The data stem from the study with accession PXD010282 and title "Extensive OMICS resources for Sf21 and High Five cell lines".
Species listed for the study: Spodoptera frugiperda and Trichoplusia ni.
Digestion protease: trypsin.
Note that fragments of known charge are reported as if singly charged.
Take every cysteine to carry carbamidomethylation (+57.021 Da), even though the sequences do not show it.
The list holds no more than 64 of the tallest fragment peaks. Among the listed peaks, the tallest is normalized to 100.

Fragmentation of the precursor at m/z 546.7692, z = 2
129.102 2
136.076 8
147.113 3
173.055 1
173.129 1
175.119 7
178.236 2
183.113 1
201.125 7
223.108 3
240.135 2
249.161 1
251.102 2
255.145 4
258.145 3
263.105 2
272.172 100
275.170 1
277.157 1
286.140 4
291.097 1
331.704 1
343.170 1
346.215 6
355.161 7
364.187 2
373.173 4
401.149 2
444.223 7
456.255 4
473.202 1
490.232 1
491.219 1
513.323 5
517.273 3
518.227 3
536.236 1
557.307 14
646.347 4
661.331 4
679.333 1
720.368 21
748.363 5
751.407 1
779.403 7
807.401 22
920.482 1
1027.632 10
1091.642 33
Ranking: {"GDLSYIGDPR": "confident"}
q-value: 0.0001
Order taken from the database: G1-D2, G7-D8
Interpreted peaks: 136.076 is imm Y | 173.055 is b2 | 173.129 is internal LS-CO | 175.119 is y1 | 183.113 is internal LS-H2O | 201.125 is internal LS | 223.108 is internal SY-CO | 249.161 is internal YI-CO | 251.102 is internal SY | 255.145 is y2-NH3 | 258.145 is a3 | 272.172 is y2 | 277.157 is internal YI | 286.140 is b3 | 355.161 is b4-H2O | 364.187 is internal LSY | 373.173 is b4 | 444.223 is y4 | 518.227 is b5-H2O | 536.236 is b5 | 557.307 is y5 | 720.368 is y6 | 807.401 is y7 | 920.482 is y8